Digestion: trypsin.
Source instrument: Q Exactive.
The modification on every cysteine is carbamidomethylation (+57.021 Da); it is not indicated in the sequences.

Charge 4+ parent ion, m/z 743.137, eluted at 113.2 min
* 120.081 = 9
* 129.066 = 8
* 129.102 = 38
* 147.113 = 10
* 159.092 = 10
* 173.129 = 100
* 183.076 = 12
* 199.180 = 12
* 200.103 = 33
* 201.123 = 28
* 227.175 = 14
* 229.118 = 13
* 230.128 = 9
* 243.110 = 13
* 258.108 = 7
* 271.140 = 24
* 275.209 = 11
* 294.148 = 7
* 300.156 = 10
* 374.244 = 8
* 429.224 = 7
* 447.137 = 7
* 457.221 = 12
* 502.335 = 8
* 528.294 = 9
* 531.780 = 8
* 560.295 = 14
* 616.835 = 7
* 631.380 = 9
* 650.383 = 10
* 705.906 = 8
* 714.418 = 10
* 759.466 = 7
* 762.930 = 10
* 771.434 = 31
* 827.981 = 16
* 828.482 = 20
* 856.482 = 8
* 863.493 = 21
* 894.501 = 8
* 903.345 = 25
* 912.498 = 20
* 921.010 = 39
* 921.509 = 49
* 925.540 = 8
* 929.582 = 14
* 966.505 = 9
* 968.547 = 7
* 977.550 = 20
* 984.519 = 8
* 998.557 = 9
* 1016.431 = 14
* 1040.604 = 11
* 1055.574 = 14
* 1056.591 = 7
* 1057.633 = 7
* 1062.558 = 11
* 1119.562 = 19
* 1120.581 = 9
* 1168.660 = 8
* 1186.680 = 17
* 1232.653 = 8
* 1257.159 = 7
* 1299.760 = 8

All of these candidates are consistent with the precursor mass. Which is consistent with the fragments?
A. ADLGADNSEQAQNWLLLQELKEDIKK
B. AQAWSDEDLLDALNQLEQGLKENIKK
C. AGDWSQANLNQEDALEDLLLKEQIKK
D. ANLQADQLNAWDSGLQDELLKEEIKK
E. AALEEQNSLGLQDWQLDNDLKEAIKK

Answer: B

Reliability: 99%
Explained peaks: 147.11 y1, 275.21 y2, 502.34 y4, 631.38 y5, 759.47 y6, 929.58 y8, 1057.63 y9, 1186.68 y10, 1299.76 y11, 650.38 y11++, 714.42 y12++, 771.43 y13++, 827.98 y14++, 863.49 y15++, 921.01 y16++, 977.55 y17++, 1257.16 y22++, 200.10 b2, 271.14 b3, 457.22 b4, 903.35 b8, 1016.43 b9, 129.10 y1-H2O, 1040.60 y9-NH3, 1168.66 y10-H2O, 705.91 y12-NH3++, 762.93 y13-NH3++, 912.50 y16-NH3++, 968.55 y17-H2O++, 183.08 b2-NH3, 429.22 a4, 199.18 int. LL-CO, 201.12 int. DL-CO, 227.18 int. LL, 229.12 int. DL, 243.11 int. NQ, 258.11 int. EQ, 300.16 int. LDA, 447.14 int. SDED, 159.09 Imm-W, 828.48 y14++ isotope, 921.51 y16++ isotope